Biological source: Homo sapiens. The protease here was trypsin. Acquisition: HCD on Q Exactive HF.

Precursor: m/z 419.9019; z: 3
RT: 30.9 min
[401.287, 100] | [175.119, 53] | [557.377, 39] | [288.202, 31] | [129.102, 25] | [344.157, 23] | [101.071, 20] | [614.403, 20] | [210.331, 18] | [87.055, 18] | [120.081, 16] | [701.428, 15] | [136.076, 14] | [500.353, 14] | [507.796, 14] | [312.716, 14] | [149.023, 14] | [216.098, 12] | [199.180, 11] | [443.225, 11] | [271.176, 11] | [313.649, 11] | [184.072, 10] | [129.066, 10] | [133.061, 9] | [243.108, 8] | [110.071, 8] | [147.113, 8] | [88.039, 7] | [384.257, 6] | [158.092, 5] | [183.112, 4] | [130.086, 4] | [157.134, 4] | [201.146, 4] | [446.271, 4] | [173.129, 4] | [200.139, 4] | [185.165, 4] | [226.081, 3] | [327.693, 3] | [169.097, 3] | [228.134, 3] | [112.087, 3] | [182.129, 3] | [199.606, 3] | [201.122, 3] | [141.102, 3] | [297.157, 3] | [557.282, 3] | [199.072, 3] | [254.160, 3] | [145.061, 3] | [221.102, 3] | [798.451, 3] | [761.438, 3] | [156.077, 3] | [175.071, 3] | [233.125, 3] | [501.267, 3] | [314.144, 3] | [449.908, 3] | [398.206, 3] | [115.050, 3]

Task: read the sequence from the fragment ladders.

Precursor m/z 419.9019 at 3+ works out to 1256.684 Da neutral mass.

We read the y series from the C-terminus, starting from water plus a proton (19.018):
y1 175.119: +156.101 = R
y2 288.202: +113.083 = L/I
y3 401.287: +113.085 = L/I
y4 500.353: +99.066 = V
y5 557.377: +57.024 = G
y6 614.403: +57.026 = G
y7 701.428: +87.025 = S
Gap between the last y ion and the whole peptide (MH+): 556.26 = an unread stretch

We read the b series from the N-terminus, starting from a proton (1.007):
b2 216.098: +215.091 = a gap that could be N + T, or Q + S
b3 344.157: +128.059 = Q
b4 443.225: +99.068 = V

The complement of y 701.428 lies 114.05 from b 443.225: N

Combined: [215.091 Da]QVNSGGVLLR. These steps give only the mass of each gap. Leu and Ile weigh the same, so both are written L.

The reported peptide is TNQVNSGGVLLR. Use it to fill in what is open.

TN accounts for the 215.091 gap (calc. 215.091).
The whole peptide comes to 1256.684 Da, against 1256.684 measured.

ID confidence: very strong
Ion assignments: 87.055 -> immonium N | 101.071 -> immonium Q | 112.087 -> immonium R-NH3 | 115.050 -> internal-GG | 145.061 -> internal-SG | 158.092 -> y1-NH3+ | 175.119 -> y1+ | 199.072 -> b2-NH3+ | 200.139 -> internal-QV-CO | 201.146 -> y3++ | 216.098 -> b2+ | 228.134 -> internal-QV | 243.108 -> internal-NQ | 271.176 -> y2-NH3+ | 288.202 -> y2+ | 344.157 -> b3+ | 384.257 -> y3-NH3+ | 401.287 -> y3+ | 443.225 -> b4+ | 500.353 -> y4+ | 557.377 -> y5+ | 614.403 -> y6+ | 701.428 -> y7+ | 798.451 -> y8-NH3+